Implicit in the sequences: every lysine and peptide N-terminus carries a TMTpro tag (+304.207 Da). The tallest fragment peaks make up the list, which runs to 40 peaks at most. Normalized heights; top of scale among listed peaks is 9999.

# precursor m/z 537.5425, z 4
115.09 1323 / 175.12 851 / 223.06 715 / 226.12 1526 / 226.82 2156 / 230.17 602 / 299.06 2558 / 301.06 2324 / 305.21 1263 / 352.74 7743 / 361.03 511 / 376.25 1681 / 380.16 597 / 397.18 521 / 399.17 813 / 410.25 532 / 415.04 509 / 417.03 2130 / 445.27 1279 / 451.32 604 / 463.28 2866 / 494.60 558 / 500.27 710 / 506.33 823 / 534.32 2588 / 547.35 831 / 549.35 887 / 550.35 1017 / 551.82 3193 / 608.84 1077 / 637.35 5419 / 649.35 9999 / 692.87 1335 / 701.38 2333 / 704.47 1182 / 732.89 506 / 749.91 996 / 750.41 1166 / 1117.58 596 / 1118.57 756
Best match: ASADPQGNPWDPKR [99%]
Modifications: only the fixed ones | Theoretical neutral mass: 2146.1416 Da | Bonds covered: 11 of 13 | Measured neutral mass: 2146.141 Da | Stretches of unproven order: P9-W10, P12-K13
Peak annotations:
115.09 1323 (?) / 175.12 851 (y1) / 223.06 715 (?) / 226.12 1526 (internal-PQ) / 226.82 2156 (?) / 230.17 602 (?) / 299.06 2558 (?) / 301.06 2324 (?) / 305.21 1263 (tag ion) / 352.74 7743 (y3++) / 361.03 511 (?) / 376.25 1681 (b1) / 380.16 597 (?) / 397.18 521 (internal-PQGN) / 399.17 813 (internal-PWD) / 410.25 532 (y4++) / 415.04 509 (?) / 417.03 2130 (?) / 445.27 1279 (b2-H2O) / 451.32 604 (?) / 463.28 2866 (b2) / 494.60 558 (?) / 500.27 710 (y10+++) / 506.33 823 (a3) / 534.32 2588 (b3) / 547.35 831 (?) / 549.35 887 (?) / 550.35 1017 (?) / 551.82 3193 (y6++) / 608.84 1077 (y7++) / 637.35 5419 (y8++) / 649.35 9999 (b4) / 692.87 1335 (y9-NH3++) / 701.38 2333 (y9++) / 704.47 1182 (y3) / 732.89 506 (?) / 749.91 996 (y10++) / 750.41 1166 (y10++ isotope) / 1117.58 596 (?) / 1118.57 756 (?)

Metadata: Digestion enzyme: trypsin. Recorded on Orbitrap Fusion Lumos.